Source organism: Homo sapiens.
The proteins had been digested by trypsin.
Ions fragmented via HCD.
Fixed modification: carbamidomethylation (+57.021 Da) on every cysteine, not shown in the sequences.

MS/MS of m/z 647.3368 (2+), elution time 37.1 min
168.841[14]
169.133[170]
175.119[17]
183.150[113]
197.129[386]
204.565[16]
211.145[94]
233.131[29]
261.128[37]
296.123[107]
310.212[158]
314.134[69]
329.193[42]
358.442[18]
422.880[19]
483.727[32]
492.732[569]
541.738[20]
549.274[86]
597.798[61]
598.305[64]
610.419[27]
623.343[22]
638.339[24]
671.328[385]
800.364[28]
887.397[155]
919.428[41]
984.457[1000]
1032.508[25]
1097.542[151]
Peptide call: VPLPSEPMNPGR (secure, 99%)
Modifications: none; Monoisotopic mass: 1292.6547 Da; Precursor mass error: +3.4 ppm; Taxon: Homo sapiens; Neutral mass: 1292.659 Da; Stretches of unproven order: P7-N9, P10-G11
Interpreted peaks:
168.841[14] [?]
169.133[170] [a2]
175.119[17] [y1]
183.150[113] [PL-CO internal]
197.129[386] [b2]
204.565[16] [?]
211.145[94] [PL internal]
233.131[29] [?]
261.128[37] [?]
296.123[107] [PSE-H2O internal]
310.212[158] [b3]
314.134[69] [PSE internal]
329.193[42] [y3]
358.442[18] [?]
422.880[19] [?]
483.727[32] [y9-H2O++]
492.732[569] [y9++]
541.738[20] [?]
549.274[86] [y10++]
597.798[61] [y11++]
598.305[64] [y11++ iso1]
610.419[27] [?]
623.343[22] [b6]
638.339[24] [?]
671.328[385] [y6]
800.364[28] [y7]
887.397[155] [y8]
919.428[41] [?]
984.457[1000] [y9]
1032.508[25] [?]
1097.542[151] [y10]